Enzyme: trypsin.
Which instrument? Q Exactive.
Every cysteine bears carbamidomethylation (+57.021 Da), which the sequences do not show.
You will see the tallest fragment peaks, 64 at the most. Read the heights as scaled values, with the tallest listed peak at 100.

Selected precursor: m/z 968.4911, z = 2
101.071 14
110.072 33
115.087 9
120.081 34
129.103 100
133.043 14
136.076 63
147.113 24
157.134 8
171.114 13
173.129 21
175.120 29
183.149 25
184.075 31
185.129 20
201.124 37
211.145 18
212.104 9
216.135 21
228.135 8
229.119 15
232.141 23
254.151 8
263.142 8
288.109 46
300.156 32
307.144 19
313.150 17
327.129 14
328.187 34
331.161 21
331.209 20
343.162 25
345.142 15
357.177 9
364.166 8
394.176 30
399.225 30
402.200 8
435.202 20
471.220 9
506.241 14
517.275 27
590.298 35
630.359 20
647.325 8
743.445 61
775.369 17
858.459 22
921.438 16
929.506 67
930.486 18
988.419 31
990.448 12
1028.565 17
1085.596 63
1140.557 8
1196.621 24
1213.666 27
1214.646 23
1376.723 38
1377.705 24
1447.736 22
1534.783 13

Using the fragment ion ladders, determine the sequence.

With m/z 968.4911 and charge 2+, the precursor has a neutral mass of 1934.968 Da.

y-ion series, C-terminus onward, starting at 19.018 (water plus a proton):
y1 175.120: +156.102 = R
y2 232.141: +57.021 = G
y3 331.209: +99.068 = V
y? 517.275: +186.066 = a gap, perhaps W, or A + D, or E + G
y? 630.359: +113.084 = L/I
y? 743.445: +113.086 = L/I
y? 858.459: +115.014 = D
y? 929.506: +71.047 = A
y? 1028.565: +99.059 = V
y? 1085.596: +57.031 = G
y? 1213.666: +128.070 = Q
y? 1376.723: +163.057 = Y
y? 1534.783: +158.060 = a gap, perhaps A + S, or G + T
How far from the last y ion to MH+? 401.19 = residues not identified by this step

b ions: N-terminus first, starting mass one proton (1.007):
b2 216.135: +215.128 = a gap, perhaps K + S
b3 331.161: +115.026 = D
b4 402.200: +71.039 = A

The steps fix [gap 215.128]DA[gap 158.060]YQGVADLL[gap 186.066]VGR, where a mass stands for residues that they leave open. I and L are not distinguished.

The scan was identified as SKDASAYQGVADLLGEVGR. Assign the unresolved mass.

- SK: calculated 215.127, observed 215.128
- SA: calculated 158.069, observed 158.060
- GE: calculated 186.064, observed 186.066
The peptide's calculated mass is 1934.970 Da.

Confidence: 0.99
Peak labels:
929.51	y9
1085.60	y11
136.08	Imm-Y
743.45	y7
1376.72	y13
201.12	DL-CO internal
300.16	ADL internal
399.23	VADL internal
175.12	y1
1213.67	y12
517.28	y5
343.16	GVAD internal
1196.62	y12-NH3
232.14	y2
858.46	y8
331.16	b3
216.14	b2
331.21	y3
630.36	y6
313.15	b3-H2O
1028.57	y10
345.14	DASA internal
229.12	DL internal
101.07	Imm-Q
1534.78	y15
171.11	VA internal
990.45	b10-NH3
471.22	b5-H2O
228.14	GVA internal
402.20	b4